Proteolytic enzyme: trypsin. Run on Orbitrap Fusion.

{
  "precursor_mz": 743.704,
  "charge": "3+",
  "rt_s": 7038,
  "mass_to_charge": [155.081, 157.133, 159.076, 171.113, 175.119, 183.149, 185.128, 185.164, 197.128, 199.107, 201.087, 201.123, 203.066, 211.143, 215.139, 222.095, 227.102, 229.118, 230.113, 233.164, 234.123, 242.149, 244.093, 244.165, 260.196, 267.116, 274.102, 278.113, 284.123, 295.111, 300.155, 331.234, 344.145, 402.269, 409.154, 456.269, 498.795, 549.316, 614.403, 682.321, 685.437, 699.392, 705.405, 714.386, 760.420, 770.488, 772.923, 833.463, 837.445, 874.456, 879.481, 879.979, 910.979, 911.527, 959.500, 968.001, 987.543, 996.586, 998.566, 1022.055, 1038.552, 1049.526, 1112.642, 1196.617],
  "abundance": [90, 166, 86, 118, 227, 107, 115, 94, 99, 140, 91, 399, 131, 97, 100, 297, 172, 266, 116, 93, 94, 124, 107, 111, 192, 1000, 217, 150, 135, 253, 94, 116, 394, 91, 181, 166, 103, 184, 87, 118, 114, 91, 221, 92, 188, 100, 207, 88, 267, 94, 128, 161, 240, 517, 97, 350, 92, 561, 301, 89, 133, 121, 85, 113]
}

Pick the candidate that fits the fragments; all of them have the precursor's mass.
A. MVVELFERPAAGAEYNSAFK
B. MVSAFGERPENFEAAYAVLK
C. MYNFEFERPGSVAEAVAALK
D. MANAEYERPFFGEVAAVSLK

Answer: C (MYNFEFERPGSVAEAVAALK). Matched b and y ions by option: 1 for A, 2 for B, 11 for C and 2 for D.

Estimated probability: 99%
Explained peaks: 242.149 is internal AVA | 260.196 is y2 | 267.116 is a2 | 295.111 is b2 | 300.155 is internal VAE | 331.234 is y3 | 402.269 is y4 | 409.154 is b3 | 699.392 is y14²⁺ | 772.923 is y15²⁺ | 837.445 is y16²⁺ | 910.979 is y17²⁺ | 968.001 is y18²⁺ | 1049.526 is y19²⁺